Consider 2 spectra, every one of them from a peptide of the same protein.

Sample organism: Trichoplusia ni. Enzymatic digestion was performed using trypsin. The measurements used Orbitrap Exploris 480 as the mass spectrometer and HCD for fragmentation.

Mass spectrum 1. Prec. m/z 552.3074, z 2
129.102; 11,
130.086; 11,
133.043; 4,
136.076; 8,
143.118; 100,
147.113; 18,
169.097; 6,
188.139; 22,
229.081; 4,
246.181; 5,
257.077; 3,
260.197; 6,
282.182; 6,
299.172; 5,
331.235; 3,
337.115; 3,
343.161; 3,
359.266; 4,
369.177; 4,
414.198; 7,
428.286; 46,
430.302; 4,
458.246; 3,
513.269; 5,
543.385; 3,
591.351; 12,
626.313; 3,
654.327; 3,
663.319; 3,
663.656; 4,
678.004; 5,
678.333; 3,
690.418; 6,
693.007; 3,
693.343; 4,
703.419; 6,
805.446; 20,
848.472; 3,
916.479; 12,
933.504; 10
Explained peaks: 147.113 (y1 +K), 260.197 (y2 +L), 331.235 (y3 +A), 428.286 (y4 +P), 591.351 (y5 +Y), 690.418 (y6 +V), 805.446 (y7 +D), 933.504 (y8 +Q), 299.172 (b2 +[Carbamidomethyl]-LQ), 414.198 (b3 +D), 513.269 (b4 +V), 129.102 (y1-H2O), 130.086 (y1-NH3), 916.479 (y8-NH3), 458.246 (y8-H2O++), 143.118 (a1), 169.097 (internal-PA), 282.182 (internal-PAL), 343.161 (internal-QDV), 136.076 (Imm-Y)
Rank 1: [Carbamidomethyl]-LQDVYPALK
Estimated confidence: probable, 90%
Not ruled out: none

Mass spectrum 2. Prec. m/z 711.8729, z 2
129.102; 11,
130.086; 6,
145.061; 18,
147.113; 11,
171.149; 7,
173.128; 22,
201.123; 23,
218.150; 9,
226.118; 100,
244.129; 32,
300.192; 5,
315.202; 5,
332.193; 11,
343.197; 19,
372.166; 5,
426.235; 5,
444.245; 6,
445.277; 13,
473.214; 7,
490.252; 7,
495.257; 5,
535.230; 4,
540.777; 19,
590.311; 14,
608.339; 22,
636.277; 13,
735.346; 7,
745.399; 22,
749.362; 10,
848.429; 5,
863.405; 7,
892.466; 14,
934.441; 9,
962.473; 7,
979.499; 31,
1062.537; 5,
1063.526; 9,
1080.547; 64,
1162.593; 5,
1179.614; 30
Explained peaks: 147.113 (y1 +K), 218.150 (y2 +A), 332.193 (y3 +N), 445.277 (y4 +L), 608.339 (y5 +Y), 745.399 (y6 +H), 892.466 (y7 +F), 979.499 (y8 +S), 490.252 (y8++), 1080.547 (y9 +T), 540.777 (y9++), 1179.614 (y10 +V), 590.311 (y10++), 145.061 (b1 +[Carbamyl]-T), 244.129 (b2 +V), 343.197 (b3 +V), 444.245 (b4 +T), 129.102 (y1-H2O), 130.086 (y1-NH3), 201.123 (y2-NH3), 962.473 (y8-NH3), 1062.537 (y9-H2O), 1063.526 (y9-NH3), 1162.593 (y10-NH3), 226.118 (b2-H2O), 426.235 (b4-H2O), 315.202 (a3), 300.192 (internal-VVT), 372.166 (internal-SFH), 473.214 (internal-TSFH), 535.230 (internal-SFHY)
Rank 1: [Carbamyl]-TVVTSFHYLNAK
Estimated confidence: probable, 90%
Not ruled out: none

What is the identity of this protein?
Sequestosome-1-like isoform X1 (LOC113496361, A0A7E5VT66).

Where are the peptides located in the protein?
TVVTSFHYLNAK (29-40), LQDVYPALK (41-49).

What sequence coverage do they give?
Coverage = 21/558 residues = 4%.